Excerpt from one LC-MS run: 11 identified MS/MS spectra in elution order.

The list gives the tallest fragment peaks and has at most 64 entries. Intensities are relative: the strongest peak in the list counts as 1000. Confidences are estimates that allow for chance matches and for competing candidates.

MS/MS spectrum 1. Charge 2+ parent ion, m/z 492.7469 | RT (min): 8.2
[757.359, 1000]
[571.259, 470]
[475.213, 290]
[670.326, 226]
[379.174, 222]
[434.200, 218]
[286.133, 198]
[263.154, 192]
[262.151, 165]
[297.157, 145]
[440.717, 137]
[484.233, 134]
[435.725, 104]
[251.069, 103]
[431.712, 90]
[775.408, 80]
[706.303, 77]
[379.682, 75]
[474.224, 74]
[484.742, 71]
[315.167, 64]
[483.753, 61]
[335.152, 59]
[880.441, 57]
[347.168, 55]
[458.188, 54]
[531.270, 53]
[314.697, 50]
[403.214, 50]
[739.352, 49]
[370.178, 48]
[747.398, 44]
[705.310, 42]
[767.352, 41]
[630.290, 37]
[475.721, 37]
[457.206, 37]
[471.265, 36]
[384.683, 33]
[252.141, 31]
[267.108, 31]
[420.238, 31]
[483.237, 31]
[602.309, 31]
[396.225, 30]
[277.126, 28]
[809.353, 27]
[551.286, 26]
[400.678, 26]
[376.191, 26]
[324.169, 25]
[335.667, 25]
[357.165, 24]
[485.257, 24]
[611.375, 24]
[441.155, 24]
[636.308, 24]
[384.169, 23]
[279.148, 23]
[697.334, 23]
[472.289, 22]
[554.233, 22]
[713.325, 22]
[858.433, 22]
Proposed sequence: NISVHSGDR
Estimated confidence: 0.99
Protein: DNA-directed RNA polymerase subunit beta' (rpoC, Q1D7U2)
Assigned peaks:
| m/z | ion |
|---|---|
| 757.359 | y(7) |
| 571.259 | y(5) |
| 670.326 | y(6) |
| 434.200 | y(4) |
| 286.133 | y(5)++ |
| 297.157 | b(3)-H2O |
| 484.233 | precursor-NH3++ |
| 435.725 | y(8)++ |
| 315.167 | b(3) |
| 347.168 | y(3) |
| 739.352 | y(7)-H2O |
| 370.178 | y(7)-H2O++ |
| 396.225 | b(4)-H2O |
| 277.126 | y(5)-H2O++ |
| 324.169 | int(SVH) |
| 335.667 | y(6)++ |
| 554.233 | y(5)-NH3 |

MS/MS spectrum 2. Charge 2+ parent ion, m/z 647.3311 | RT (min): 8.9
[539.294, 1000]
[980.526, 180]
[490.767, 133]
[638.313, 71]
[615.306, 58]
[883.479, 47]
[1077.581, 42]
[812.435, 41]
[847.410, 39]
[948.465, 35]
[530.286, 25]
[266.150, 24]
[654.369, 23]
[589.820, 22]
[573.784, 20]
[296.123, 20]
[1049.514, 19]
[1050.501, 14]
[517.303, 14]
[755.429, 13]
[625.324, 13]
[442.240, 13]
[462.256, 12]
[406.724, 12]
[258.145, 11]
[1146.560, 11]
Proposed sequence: DTPPAGTHATAVR
Estimated confidence: 0.99
Protein: Pyridine nucleotide-disulphide oxidoreductase (MXAN_3962, Q1D5D1)
Assigned peaks:
| m/z | ion |
|---|---|
| 539.294 | y(11)++ |
| 980.526 | y(10) |
| 490.767 | y(10)++ |
| 883.479 | y(9) |
| 1077.581 | y(11) |
| 812.435 | y(8) |
| 530.286 | y(11)-H2O++ |
| 266.150 | int(PPA) |
| 654.369 | y(6) |
| 589.820 | y(12)++ |
| 296.123 | b(3)-H2O |
| 517.303 | y(5) |
| 755.429 | y(7) |
| 442.240 | y(9)++ |
| 406.724 | y(8)++ |
Apparently also in the isolation window: M[Oxidation]PTTGEQASVEK (2+, m/z 647.30): y(4) 462.256, y(9) 948.465, y(10) 1049.514, y(11) 1146.560

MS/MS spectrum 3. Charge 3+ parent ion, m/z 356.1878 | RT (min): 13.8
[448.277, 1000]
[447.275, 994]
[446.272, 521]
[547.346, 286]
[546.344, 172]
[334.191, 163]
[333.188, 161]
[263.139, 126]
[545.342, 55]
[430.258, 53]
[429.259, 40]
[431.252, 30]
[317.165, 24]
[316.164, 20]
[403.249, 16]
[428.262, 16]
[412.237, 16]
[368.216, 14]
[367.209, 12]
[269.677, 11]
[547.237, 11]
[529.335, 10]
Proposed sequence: MTTRMLWK
Estimated confidence: 0.90
Protein: Outer membrane protein beta-barrel domain-containing protein (BHS09_36665, A0AAE6G7L1)
Assigned peaks:
| m/z | ion |
|---|---|
| 446.272 | y(3) |
| 333.188 | y(2) |
| 316.164 | y(2)-NH3 |
| 428.262 | y(3)-H2O |
| 367.209 | y(5)++ |

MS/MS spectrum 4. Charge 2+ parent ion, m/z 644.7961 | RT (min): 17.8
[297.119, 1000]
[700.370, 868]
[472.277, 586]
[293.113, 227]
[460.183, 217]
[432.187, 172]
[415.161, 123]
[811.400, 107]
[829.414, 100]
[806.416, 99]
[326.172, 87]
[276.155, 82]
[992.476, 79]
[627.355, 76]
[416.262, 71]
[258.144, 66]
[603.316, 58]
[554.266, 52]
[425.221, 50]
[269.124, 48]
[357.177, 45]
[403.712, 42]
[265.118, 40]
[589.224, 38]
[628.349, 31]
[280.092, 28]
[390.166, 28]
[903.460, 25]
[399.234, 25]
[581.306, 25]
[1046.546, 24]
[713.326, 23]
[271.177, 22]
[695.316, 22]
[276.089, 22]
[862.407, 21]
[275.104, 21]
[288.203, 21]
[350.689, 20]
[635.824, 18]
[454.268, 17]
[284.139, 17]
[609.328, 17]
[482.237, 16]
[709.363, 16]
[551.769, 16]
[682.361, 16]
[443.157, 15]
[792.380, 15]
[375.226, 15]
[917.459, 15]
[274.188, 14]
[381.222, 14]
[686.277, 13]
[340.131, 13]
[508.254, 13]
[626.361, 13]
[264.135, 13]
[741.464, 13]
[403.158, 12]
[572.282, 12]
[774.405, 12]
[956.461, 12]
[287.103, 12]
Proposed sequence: [Gln->pyro-Glu]-QGQYEPMPVEK
Estimated confidence: 0.99
Protein: ATP synthase subunit alpha (atpA, Q07405)
Assigned peaks:
| m/z | ion |
|---|---|
| 297.119 | b(3) |
| 700.370 | y(6) |
| 472.277 | y(4) |
| 293.113 | int(YE) |
| 460.183 | b(4) |
| 432.187 | a(4) |
| 811.400 | y(7)-H2O |
| 829.414 | y(7) |
| 326.172 | int(PVE) |
| 276.155 | y(2) |
| 992.476 | y(8) |
| 258.144 | y(2)-H2O |
| 603.316 | y(5) |
| 554.266 | int(PMPVE) |
| 425.221 | int(PMPV) |
| 269.124 | a(3) |
| 265.118 | int(YE-CO) |
| 589.224 | b(5) |
| 280.092 | b(3)-NH3 |
| 390.166 | int(YEP) |
| 275.104 | int(YE-H2O) |
| 350.689 | y(6)++ |
| 454.268 | y(4)-H2O |
| 551.769 | y(9)-H2O++ |
| 682.361 | y(6)-H2O |
| 443.157 | b(4)-NH3 |
| 375.226 | y(3) |
| 686.277 | b(6) |

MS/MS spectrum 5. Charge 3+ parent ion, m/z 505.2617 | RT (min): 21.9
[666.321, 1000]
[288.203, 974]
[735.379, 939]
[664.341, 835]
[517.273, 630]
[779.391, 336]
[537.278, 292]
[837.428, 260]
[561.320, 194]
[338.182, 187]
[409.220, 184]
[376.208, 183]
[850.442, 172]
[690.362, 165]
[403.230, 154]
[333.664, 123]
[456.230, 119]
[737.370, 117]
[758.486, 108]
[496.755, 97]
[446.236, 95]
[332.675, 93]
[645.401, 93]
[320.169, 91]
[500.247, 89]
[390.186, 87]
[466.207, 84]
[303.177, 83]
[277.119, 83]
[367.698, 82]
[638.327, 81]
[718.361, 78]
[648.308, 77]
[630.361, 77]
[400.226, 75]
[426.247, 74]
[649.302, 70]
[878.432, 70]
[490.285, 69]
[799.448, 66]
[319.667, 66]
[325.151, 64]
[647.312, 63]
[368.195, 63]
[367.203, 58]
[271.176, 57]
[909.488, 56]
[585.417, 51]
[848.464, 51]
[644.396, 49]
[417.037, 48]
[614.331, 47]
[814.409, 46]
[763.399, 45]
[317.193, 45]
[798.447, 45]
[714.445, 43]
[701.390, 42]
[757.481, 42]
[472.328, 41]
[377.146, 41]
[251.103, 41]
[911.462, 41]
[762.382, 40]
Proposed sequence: SLHAQEIAFNDIR
Estimated confidence: 0.99
Protein: Fused isobutyryl-CoA mutase (icmF, A0A7Y4MQV6)
Assigned peaks:
| m/z | ion |
|---|---|
| 666.321 | b(6) |
| 288.203 | y(2) |
| 735.379 | y(6) |
| 664.341 | y(5) |
| 517.273 | y(4) |
| 537.278 | b(5) |
| 338.182 | b(3) |
| 409.220 | b(4) |
| 850.442 | b(8) |
| 403.230 | y(3) |
| 333.664 | b(6)++ |
| 332.675 | y(5)++ |
| 320.169 | b(3)-H2O |
| 500.247 | y(4)-NH3 |
| 466.207 | int(HAQE) |
| 638.327 | a(6) |
| 648.308 | b(6)-H2O |
| 325.151 | b(6)-NH3++ |
| 647.312 | y(5)-NH3 |
| 368.195 | y(6)++ |
| 271.176 | y(2)-NH3 |
| 848.464 | y(7) |
| 377.146 | int(FND) |
| 762.382 | b(7)-NH3 |
Apparently also in the isolation window: LSQALAEPALAEAAR (3+, m/z 504.28): y(3) 317.193, y(4) 446.236, y(6) 630.361, y(7) 701.390, y(8) 798.447

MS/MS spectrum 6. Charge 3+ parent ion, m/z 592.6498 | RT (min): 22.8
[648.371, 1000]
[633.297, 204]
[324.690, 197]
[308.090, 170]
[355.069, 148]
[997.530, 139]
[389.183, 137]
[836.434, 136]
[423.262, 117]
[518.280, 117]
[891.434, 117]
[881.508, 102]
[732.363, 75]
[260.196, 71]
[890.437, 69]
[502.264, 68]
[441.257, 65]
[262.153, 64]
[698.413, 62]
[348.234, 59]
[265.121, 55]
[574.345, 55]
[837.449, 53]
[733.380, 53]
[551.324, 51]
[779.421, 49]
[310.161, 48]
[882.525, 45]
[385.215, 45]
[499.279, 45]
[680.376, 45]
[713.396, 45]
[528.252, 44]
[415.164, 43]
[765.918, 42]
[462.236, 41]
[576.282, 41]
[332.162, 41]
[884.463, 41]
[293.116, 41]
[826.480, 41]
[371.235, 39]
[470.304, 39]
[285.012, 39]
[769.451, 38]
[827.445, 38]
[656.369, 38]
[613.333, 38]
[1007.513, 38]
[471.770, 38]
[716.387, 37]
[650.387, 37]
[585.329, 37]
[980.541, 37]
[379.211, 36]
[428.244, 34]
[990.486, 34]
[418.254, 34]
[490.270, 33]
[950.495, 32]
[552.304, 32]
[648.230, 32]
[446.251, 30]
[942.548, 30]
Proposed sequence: IKEVLDAGNGMPQYLK
Estimated confidence: 0.99
Assigned peaks:
| m/z | ion |
|---|---|
| 648.371 | y(5) |
| 324.690 | y(5)++ |
| 997.530 | b(10) |
| 389.183 | int(PQY) |
| 836.434 | y(7) |
| 423.262 | y(3) |
| 260.196 | y(2) |
| 698.413 | b(6) |
| 551.324 | y(4) |
| 779.421 | y(6) |
| 499.279 | b(10)++ |
| 462.236 | b(9)-NH3++ |
| 826.480 | b(8) |
| 371.235 | b(3) |
| 470.304 | b(4) |
| 769.451 | b(7) |
| 613.333 | b(12)++ |
| 1007.513 | y(9) |
| 990.486 | y(9)-NH3 |
| 490.270 | b(10)-H2O++ |
| 950.495 | y(8) |

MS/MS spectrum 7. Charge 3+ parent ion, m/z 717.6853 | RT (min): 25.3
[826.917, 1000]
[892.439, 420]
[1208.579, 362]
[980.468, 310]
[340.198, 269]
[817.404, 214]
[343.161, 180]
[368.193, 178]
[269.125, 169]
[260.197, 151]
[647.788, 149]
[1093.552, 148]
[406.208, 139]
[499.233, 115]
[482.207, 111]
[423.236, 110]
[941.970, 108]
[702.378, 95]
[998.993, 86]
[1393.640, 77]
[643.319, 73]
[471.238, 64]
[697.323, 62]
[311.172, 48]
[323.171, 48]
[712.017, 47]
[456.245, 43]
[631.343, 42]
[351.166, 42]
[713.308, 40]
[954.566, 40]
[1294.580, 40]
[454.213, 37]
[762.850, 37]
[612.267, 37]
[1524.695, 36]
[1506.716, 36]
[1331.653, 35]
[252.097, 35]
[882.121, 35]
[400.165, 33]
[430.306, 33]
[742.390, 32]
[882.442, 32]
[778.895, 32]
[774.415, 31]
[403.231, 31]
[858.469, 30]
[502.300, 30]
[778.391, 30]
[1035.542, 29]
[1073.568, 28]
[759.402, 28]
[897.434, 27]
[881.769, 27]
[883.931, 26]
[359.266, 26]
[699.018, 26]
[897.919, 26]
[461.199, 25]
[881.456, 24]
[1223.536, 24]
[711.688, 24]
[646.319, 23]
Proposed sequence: GPNVMPGYFGDREATEAVLK
Estimated confidence: 0.90
Assigned peaks:
| m/z | ion |
|---|---|
| 826.917 | y(15)++ |
| 892.439 | y(16)++ |
| 340.198 | a(4) |
| 368.193 | b(4) |
| 269.125 | b(3) |
| 260.197 | y(2) |
| 499.233 | b(5) |
| 482.207 | b(5)-NH3 |
| 941.970 | y(17)++ |
| 998.993 | y(18)++ |
| 471.238 | a(5) |
| 311.172 | int(PNV) |
| 712.017 | precursor-NH3+++ |
| 351.166 | b(4)-NH3 |
| 252.097 | b(3)-NH3 |
| 430.306 | y(4) |
| 778.895 | y(14)++ isotope |
| 778.391 | y(14)++ |
| 883.931 | y(16)-NH3++ |
| 359.266 | y(3) |
| 711.688 | precursor-H2O+++ |
Apparently also in the isolation window: NLDLYDAEVIDR (2+, m/z 718.36): b(3) 343.161, y(3) 403.231, b(4) 456.245, y(4) 502.300, y(5) 631.343, y(6) 702.378, y(7) 817.404, y(8) 980.468, y(9) 1093.552, y(10) 1208.579

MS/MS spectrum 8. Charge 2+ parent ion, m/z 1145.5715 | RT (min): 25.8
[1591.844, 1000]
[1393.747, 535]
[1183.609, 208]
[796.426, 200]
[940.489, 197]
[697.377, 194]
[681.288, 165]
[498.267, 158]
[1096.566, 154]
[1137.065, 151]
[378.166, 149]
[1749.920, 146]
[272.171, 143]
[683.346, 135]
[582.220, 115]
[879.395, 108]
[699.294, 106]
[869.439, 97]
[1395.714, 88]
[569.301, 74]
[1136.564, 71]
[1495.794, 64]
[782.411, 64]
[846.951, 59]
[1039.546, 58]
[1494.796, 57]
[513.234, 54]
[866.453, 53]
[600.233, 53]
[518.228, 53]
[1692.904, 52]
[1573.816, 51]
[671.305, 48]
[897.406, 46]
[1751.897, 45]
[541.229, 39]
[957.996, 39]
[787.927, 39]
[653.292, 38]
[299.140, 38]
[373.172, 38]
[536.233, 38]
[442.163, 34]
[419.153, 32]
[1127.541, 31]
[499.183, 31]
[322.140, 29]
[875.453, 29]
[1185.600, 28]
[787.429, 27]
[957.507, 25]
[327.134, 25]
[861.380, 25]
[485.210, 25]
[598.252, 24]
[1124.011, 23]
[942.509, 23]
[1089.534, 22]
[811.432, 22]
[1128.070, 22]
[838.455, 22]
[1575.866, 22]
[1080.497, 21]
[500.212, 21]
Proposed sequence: VDYYGTPTPLSGVASVNAPEPR
Estimated confidence: 0.99
Protein: Ribosome-recycling factor (frr, Q1D1I2)
Assigned peaks:
| m/z | ion |
|---|---|
| 1591.844 | y(16) |
| 1393.747 | y(14) |
| 1183.609 | y(12) |
| 796.426 | y(16)++ |
| 940.489 | y(9) |
| 697.377 | y(14)++ |
| 681.288 | b(6)-H2O |
| 498.267 | y(4) |
| 1096.566 | y(11) |
| 1137.065 | precursor-NH3++ |
| 378.166 | b(3) |
| 1749.920 | y(18) |
| 272.171 | y(2) |
| 683.346 | y(6) |
| 879.395 | b(8)-H2O |
| 699.294 | b(6) |
| 869.439 | y(8) |
| 569.301 | y(5) |
| 1136.564 | precursor-H2O++ |
| 1495.794 | y(15) isotope |
| 782.411 | y(7) |
| 846.951 | y(17)++ |
| 1039.546 | y(10) |
| 1494.796 | y(15) |
| 513.234 | a(4) |
| 866.453 | y(18)-H2O++ |
| 1692.904 | y(17) |
| 1573.816 | y(16)-H2O |
| 671.305 | a(6) |
| 897.406 | b(8) |
| 541.229 | b(4) |
| 787.927 | y(16)-NH3++ |
| 299.140 | int(YY-CO) |
| 442.163 | int(DYY) |
| 499.183 | int(DYYG) |
| 322.140 | int(YGT) |
| 875.453 | y(18)++ |
| 787.429 | y(16)-H2O++ |
| 327.134 | int(YY) |
| 598.252 | b(5) |
| 1089.534 | b(10)-H2O |

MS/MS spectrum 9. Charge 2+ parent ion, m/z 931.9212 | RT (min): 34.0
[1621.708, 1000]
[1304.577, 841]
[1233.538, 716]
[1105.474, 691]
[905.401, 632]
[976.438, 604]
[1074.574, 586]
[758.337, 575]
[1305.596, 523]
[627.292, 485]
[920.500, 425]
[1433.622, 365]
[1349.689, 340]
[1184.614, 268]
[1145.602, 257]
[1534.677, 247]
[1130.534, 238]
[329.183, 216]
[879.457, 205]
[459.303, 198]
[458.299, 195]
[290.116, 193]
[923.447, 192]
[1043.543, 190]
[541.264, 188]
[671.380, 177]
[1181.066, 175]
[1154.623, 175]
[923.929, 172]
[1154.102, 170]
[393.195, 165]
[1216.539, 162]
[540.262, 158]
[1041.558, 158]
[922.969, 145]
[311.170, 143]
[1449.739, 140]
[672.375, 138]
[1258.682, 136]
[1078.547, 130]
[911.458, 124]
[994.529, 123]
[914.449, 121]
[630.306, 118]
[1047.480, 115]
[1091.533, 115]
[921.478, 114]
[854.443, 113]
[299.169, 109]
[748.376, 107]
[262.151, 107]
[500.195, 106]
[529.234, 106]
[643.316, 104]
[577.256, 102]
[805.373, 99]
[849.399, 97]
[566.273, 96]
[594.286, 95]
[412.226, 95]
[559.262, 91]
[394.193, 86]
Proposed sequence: LQSTEAQEAFMSFMSR
Estimated confidence: 0.99
Protein: Enoyl-CoA hydratase (HNV28_27260, A0A7Y4IMU6)
Assigned peaks:
| m/z | ion |
|---|---|
| 1621.708 | y(14) |
| 1304.577 | y(11) |
| 1233.538 | y(10) |
| 1105.474 | y(9) |
| 905.401 | y(7) |
| 976.438 | y(8) |
| 758.337 | y(6) |
| 1305.596 | b(12)-H2O |
| 627.292 | y(5) |
| 1433.622 | y(12) |
| 1534.677 | y(13) |
| 329.183 | b(3) |
| 541.264 | b(5)-H2O |
| 393.195 | y(3) |
| 540.262 | y(4) |
| 311.170 | b(3)-H2O |
| 630.306 | b(6) |
| 262.151 | y(2) |
| 412.226 | b(4)-H2O |
| 559.262 | b(5) |

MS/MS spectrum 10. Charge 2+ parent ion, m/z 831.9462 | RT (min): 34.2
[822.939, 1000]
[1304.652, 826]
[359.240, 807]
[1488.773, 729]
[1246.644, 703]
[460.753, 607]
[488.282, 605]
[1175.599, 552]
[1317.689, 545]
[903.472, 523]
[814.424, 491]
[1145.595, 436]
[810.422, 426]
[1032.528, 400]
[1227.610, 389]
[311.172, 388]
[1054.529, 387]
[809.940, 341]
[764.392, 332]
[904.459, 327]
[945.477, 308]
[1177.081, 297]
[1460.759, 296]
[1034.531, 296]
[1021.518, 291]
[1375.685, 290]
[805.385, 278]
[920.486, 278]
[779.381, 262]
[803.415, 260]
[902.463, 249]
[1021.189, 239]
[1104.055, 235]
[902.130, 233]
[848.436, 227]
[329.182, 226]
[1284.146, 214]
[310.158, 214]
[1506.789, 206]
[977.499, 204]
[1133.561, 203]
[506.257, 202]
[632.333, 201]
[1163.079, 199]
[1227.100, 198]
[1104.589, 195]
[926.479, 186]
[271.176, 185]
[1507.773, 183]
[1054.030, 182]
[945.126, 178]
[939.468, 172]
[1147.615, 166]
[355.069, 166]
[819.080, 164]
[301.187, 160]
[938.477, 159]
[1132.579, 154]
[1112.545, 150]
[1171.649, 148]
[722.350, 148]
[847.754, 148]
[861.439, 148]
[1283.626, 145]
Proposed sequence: GASLATLERFEEALR
Estimated confidence: 0.99
Assigned peaks:
| m/z | ion |
|---|---|
| 822.939 | precursor-H2O++ |
| 1304.652 | b(12) |
| 359.240 | y(3) |
| 1488.773 | b(14) |
| 1246.644 | y(10)-NH3 |
| 460.753 | y(7)++ |
| 488.282 | y(4) |
| 1175.599 | b(11) |
| 1317.689 | y(11)-NH3 |
| 903.472 | y(7)-NH3 |
| 1145.595 | y(9)-NH3 |
| 1032.528 | y(8)-NH3 |
| 311.172 | b(4)-H2O |
| 764.392 | y(6) |
| 1375.685 | b(13) |
| 920.486 | y(7) |
| 329.182 | b(4) |
| 632.333 | y(10)++ |
| 271.176 | y(2)-NH3 |
| 1147.615 | a(11) |
| 301.187 | a(4) |

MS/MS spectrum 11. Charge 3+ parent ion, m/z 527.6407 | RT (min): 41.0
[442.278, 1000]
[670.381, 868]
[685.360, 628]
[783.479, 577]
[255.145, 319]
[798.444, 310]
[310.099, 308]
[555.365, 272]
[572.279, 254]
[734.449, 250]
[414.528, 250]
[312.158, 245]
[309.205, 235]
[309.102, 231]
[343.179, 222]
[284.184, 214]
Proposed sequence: LM[Oxidation]PDVLLLDLGLPR
Estimated confidence: 0.90
Assigned peaks:
| m/z | ion |
|---|---|
| 442.278 | y(4) |
| 670.381 | y(6) |
| 685.360 | b(6) |
| 783.479 | y(7) |
| 255.145 | y(2)-NH3 |
| 798.444 | b(7) |
| 555.365 | y(5) |
| 572.279 | b(5) |
| 734.449 | b(7)-CH4SO |
| 312.158 | int(PDV) |

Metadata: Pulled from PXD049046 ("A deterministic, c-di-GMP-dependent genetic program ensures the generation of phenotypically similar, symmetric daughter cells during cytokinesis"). Derived from Myxococcus xanthus. Cells with biotin 100 µM and cephalexin 35 µg/ml for 4 h; RIPA lysis, streptavidin bead enrichment, on-bead trypsin digest, C18 desalting; nanoLC C18 40 min gradient, Orbitrap Exploris 480, data-dependent acquisition. Sample conditions: material: cells; treatment: biotin 100 µM and cephalexin 35 µg/ml; time: 4 h; medium: 1% CTT liquid medium; extract: streptavidin enrichment of biotinylated proteins, on-bead tryptic digest. Proteolysis was carried out with trypsin. Acquired on Orbitrap Exploris 480 with HCD.